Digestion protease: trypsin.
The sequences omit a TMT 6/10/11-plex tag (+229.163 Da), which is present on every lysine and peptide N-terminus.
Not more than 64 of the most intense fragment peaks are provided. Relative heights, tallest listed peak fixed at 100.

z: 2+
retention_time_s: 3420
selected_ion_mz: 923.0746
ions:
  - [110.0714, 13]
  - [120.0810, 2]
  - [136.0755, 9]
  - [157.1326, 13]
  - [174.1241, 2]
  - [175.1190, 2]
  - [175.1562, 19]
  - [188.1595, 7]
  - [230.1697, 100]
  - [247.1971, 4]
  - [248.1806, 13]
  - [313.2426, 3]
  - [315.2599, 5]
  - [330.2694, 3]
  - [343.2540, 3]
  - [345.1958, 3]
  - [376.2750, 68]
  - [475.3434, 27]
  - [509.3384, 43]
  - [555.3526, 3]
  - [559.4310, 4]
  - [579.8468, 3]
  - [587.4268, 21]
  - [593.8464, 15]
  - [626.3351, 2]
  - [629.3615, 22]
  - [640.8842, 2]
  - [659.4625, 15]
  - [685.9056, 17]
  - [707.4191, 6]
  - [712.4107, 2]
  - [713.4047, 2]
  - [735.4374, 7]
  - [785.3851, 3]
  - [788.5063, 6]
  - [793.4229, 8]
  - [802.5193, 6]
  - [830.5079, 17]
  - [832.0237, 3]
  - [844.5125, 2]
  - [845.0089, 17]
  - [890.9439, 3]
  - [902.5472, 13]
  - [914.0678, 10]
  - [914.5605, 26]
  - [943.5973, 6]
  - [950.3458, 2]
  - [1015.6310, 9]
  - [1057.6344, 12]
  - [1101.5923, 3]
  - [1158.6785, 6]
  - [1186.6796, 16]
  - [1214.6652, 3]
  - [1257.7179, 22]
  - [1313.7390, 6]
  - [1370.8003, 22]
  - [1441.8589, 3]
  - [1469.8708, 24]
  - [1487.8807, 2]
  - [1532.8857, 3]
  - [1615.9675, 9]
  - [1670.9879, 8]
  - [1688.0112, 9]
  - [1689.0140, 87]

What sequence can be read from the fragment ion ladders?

The precursor's neutral mass is 1844.135 Da, given m/z 923.0746 and charge 2+.

y ladder as read from the C-terminus, with water plus a proton (19.018) as the base:
y1 376.2750: +357.2572 = K(+229.16)
y2 475.3434: +99.0684 = V
y4 659.4625: +184.1191 = a gap that fits A + L/I (order open)
y5 788.5063: +129.0438 = E
y6 902.5472: +114.0409 = N
y7 1015.6310: +113.0838 = L/I
MH+ exceeds the last y ion by 829.51, corresponding to an open gap

Starting from a proton (1.007), the b series reads from the N-terminus:
b1 587.4268: +586.4195 = K(+229.16) with the terminal +229.16
b3 830.5079: +243.0811 = a gap that fits D + Q, or E + N, or G + W (order open)
b4 943.5973: +113.0894 = L/I
b5 1057.6344: +114.0371 = N
b6 1186.6796: +129.0452 = E
b7 1257.7179: +71.0383 = A
b8 1370.8003: +113.0824 = L/I
b9 1469.8708: +99.0705 = V
Subtracting water and the last b ion from MH+: 357.26 = K(+229.16)

What the steps support is K[gap 243.0811]LNEALVK; they leave the rest open. I and L are not distinguished.

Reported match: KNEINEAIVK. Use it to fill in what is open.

NE weighs 243.086, for the gap of 243.0811.
Whole peptide: calculated 1844.134 Da, measured 1844.135.

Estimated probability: 99%
Annotated peaks: intact tag = 230.1697 | y1 = 376.2750 | y2 = 475.3434 | a1 = 559.4310 | b1 = 587.4268 | b6++ = 593.8464 | b7++ = 629.3615 | y4 = 659.4625 | b8++ = 685.9056 | b9++ = 735.4374 | y5 = 788.5063 | a3 = 802.5193 | b3 = 830.5079 | y6 = 902.5472 | parent-H2O++ = 914.0678 | parent-NH3++ = 914.5605 | b4 = 943.5973 | y7 = 1015.6310 | b5 = 1057.6344 | a6 = 1158.6785 | b6 = 1186.6796 | b7 = 1257.7179 | b8 = 1370.8003 | b9 = 1469.8708